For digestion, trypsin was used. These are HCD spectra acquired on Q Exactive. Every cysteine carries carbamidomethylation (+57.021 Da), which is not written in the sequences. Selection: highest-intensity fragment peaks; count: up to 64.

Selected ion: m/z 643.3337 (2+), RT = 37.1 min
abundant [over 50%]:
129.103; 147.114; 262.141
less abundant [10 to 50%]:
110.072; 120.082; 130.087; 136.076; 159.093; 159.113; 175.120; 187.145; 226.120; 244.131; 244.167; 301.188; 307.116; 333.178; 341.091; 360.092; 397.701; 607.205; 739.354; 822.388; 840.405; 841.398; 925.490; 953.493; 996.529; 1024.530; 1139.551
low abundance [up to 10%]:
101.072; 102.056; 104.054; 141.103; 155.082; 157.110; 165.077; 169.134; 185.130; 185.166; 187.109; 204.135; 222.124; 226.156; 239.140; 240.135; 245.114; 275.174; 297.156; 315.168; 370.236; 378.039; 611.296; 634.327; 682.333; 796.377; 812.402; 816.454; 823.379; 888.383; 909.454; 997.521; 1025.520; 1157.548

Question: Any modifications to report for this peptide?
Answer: No, nothing to report.

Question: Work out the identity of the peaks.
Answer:
147.114	y1 +K
262.141	y2 +D
333.178	y3 +A
611.296	b5
682.333	b6 +A
739.354	b7 +G
840.405	b8 +T
953.493	b9 +I
1024.530	b10 +A
1139.551	b11 +D
129.103	y1-H2O
130.087	y1-NH3
244.131	y2-H2O
245.114	y2-NH3
315.168	y3-H2O
822.388	b8-H2O
823.379	b8-NH3
925.490	a9
996.529	a10
634.327	precursor-H2O++
185.130	int IA
120.082	immonium F
136.076	immonium Y

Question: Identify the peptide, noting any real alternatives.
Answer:
- RGYFSAGTIADK (99%)

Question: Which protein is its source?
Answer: LemA family protein (KsCSTR_42050, Q1PXH0, Kuenenia stuttgartiensis), residues 80 to 91.